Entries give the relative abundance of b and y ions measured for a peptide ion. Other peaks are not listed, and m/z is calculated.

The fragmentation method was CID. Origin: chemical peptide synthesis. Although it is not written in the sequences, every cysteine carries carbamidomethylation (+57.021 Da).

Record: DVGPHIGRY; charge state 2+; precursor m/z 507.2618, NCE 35
182.081 27 y1
215.103 27 b2
253.622 1 b5++
272.124 8 b3
310.164 15 b6++
323.177 205 y5++
338.182 9 y2
369.177 4 b4
371.703 193 y6++
395.204 202 y3
400.214 671 y7++
416.725 90 b8++
449.748 999 y8++
619.320 94 b6
645.347 41 y5
676.341 7 b7
742.399 63 y6
799.421 107 y7
832.442 43 b8

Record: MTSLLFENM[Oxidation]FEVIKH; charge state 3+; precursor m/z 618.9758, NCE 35
199.132 1 y3++
233.095 49 b2
284.172 19 y2
313.187 2 y5++
320.127 4 b3
397.256 14 y3
433.212 13 b4
460.239 4 y7++
496.324 9 y4
517.260 37 y8++
546.296 26 b5
581.782 74 y9++
625.367 3 y5
655.316 216 y10++
693.364 7 b6
711.858 321 y11++
768.400 63 y12++
772.435 6 y6
811.916 999 y13++
822.407 3 b7
862.440 393 y14++
919.471 2 y7
936.450 1 b8
1033.514 3 y8
1083.485 1 b9
1162.556 2 y9
1230.553 1 b10
1309.625 1 y10
1359.596 1 b11
1422.709 1 y11
1458.664 1 b12
1535.793 1 y12
1571.748 1 b13

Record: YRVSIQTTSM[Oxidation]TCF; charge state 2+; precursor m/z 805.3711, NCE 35
320.172 188 b2
326.117 227 y2
374.211 12 b6++
419.240 115 b3
424.735 2 b7++
427.165 261 y3
475.259 10 b8++
506.272 166 b4
518.775 21 b9++
574.200 164 y4
592.292 31 b10++
619.356 931 b5
642.816 100 b11++
661.232 498 y5
722.832 557 b12++
723.839 90 y12++
747.415 999 b6
762.280 429 y6
848.462 615 b7
863.327 521 y7
949.510 835 b8
991.386 655 y8
1036.542 272 b9
1104.470 148 y9
1183.578 578 b10
1191.502 111 y10
1284.625 455 b11
1290.570 213 y11
1444.656 9 b12
1446.672 4 y12

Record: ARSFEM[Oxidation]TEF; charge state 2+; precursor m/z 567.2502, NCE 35
166.086 81 y1
228.146 21 b2
295.129 19 y2
296.148 3 b5++
315.178 7 b3
369.666 9 b6++
396.177 41 y3
420.189 63 b7++
462.246 94 b4
484.711 999 b8++
531.732 3 y8++
543.212 35 y4
591.289 67 b5
672.255 12 y5
738.324 133 b6
819.323 2 y6
839.372 139 b7
906.355 26 y7
968.414 606 b8

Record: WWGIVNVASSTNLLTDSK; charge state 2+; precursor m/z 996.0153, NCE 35
349.172 14 y3
373.166 98 b2
430.187 136 b3
450.219 118 y4
543.271 121 b4
563.304 146 y5
618.328 43 y12++
642.340 117 b5
675.349 15 y13++
676.388 50 y6
724.883 46 y14++
756.383 99 b6
781.425 23 y15++
790.430 122 y7
809.936 7 y16++
855.451 255 b7
891.478 155 y8
926.488 167 b8
978.510 586 y9
1013.520 44 b9
1065.542 481 y10
1100.552 32 b10
1136.579 999 y11
1201.600 53 b11
1235.648 200 y12
1315.643 33 b12
1349.691 541 y13
1428.727 88 b13
1448.759 369 y14
1541.811 61 b14
1561.843 54 y15
1618.865 230 y16
1642.859 39 b15
1757.886 40 b16
1844.918 47 b17

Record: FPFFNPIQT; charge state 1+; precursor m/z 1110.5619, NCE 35
361.208 5 y3
392.197 116 b3
458.261 262 y4
539.265 51 b4
572.304 151 y5
653.308 738 b5
719.372 64 y6
750.361 64 b6
863.445 419 b7
866.441 31 y7
963.493 188 y8
991.504 999 b8

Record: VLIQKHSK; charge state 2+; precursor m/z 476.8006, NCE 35
147.113 34 y1
213.160 303 b2
234.145 131 y2
250.153 5 y4++
291.702 6 b5++
314.182 14 y5++
326.244 68 b3
360.232 11 b6++
370.724 999 y6++
371.204 999 y3
403.748 43 b7++
427.266 304 y7++
454.302 292 b4
499.299 150 y4
582.397 156 b5
627.357 336 y5
719.456 26 b6
740.441 693 y6
806.488 125 b7
853.525 22 y7

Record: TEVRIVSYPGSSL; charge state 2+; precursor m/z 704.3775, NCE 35
219.134 11 y2
231.098 5 b2
306.166 7 y3
330.166 6 b3
363.187 3 y4
393.229 1 b7++
460.240 948 y5
486.267 18 b4
523.287 12 b9++
551.798 16 b10++
589.332 12 y11++
595.314 33 b11++
599.351 44 b5
623.304 129 y6
638.830 95 b12++
698.420 58 b6
710.336 17 y7
785.452 127 b7
809.404 20 y8
922.488 13 y9
948.515 999 b8
1045.568 3 b9
1078.589 9 y10
1102.589 22 b10
1177.658 14 y11
1189.621 46 b11
1276.653 2 b12
1306.700 1 y12

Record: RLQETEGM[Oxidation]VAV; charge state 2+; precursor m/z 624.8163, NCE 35
189.123 14 y2
270.192 6 b2
288.192 11 y3
379.196 1 b6++
398.251 18 b3
435.227 3 y4
481.224 50 b8++
492.249 16 y5
527.294 21 b4
530.758 407 b9++
566.277 999 b10++
628.341 1 b5
722.339 9 y7
757.384 27 b6
814.405 7 b7
851.382 8 y8
961.441 59 b8
979.440 3 y9
1060.509 99 b9
1131.546 11 b10

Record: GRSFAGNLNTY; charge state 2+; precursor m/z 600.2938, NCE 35
182.081 42 y1
214.130 12 b2
260.137 1 b5++
283.129 197 y2
301.162 7 b3
397.172 82 y3
402.212 9 b8++
448.230 76 b4
459.233 27 b9++
509.757 999 b10++
510.256 999 y4
519.267 141 b5
571.783 8 y10++
576.289 41 b6
624.299 15 y5
681.320 59 y6
690.332 140 b7
752.357 45 y7
803.416 345 b8
899.426 9 y8
917.459 327 b9
986.458 28 y9
1018.506 112 b10

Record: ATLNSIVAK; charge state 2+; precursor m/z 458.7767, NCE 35
147.113 53 y1
173.092 267 b2
218.150 116 y2
259.171 6 y5++
286.176 15 b3
317.218 114 y3
372.734 344 y7++
400.219 77 b4
423.258 202 y8++
430.302 98 y4
487.251 26 b5
517.334 197 y5
600.335 39 b6
631.377 550 y6
699.404 57 b7
744.461 999 y7
770.441 55 b8
845.509 23 y8

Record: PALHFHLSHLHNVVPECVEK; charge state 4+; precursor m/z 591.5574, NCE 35
169.097 3 b2
188.116 1 y3++
210.124 1 b4++
235.127 4 b6+++
268.131 4 y4++
276.155 6 y2
282.181 5 b3
352.187 14 b6++
375.224 1 y3
381.179 111 y6++
385.214 3 b10+++
404.201 2 y10+++
408.729 18 b7++
419.240 9 b4
430.713 47 y7++
430.900 47 b11+++
441.896 5 y11+++
452.245 7 b8++
468.914 320 b12+++
480.247 5 y8++
501.937 999 b13+++
516.593 10 y13+++
534.960 359 b14+++
535.254 359 y4
554.287 15 y14+++
566.309 18 b5
567.311 15 b15+++
577.317 25 b10++
599.974 8 y15+++
605.798 11 y10++
610.325 3 b16+++
645.846 27 b11++
648.996 22 y16+++
662.340 8 y11++
663.669 6 b17+++
664.297 16 y5
694.683 14 y17+++
696.691 11 b18+++
702.868 78 b12++
703.367 78 b6
730.869 22 y12++
732.377 60 y18+++
752.402 287 b13++
756.057 42 y19+++
761.350 621 y6
774.385 22 y13++
801.936 136 b14++
816.452 4 b7
830.927 15 y14++
850.463 2 b15++
860.418 110 y7
899.457 8 y15++
903.484 2 b8
959.487 20 y8
972.991 4 y16++
994.999 4 b17++
1040.542 3 b9
1073.530 9 y9
1133.581 1 y19++
1153.626 2 b10
1460.731 1 y12

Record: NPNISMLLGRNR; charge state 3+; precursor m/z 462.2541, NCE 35
175.119 18 y1
212.103 108 b2
223.135 3 y3++
251.646 167 y4++
289.162 17 y2
308.188 447 y5++
326.146 88 b3
364.730 449 y6++
430.250 170 y7++
439.230 116 b4
445.263 209 y3
473.766 999 y8++
502.284 6 y4
526.262 21 b5
530.308 496 y9++
548.800 19 b10++
587.330 695 y10++
605.822 28 b11++
615.369 21 y5
635.856 150 y11++
657.302 5 b6
728.453 1 y6
770.387 9 b7
883.471 2 b8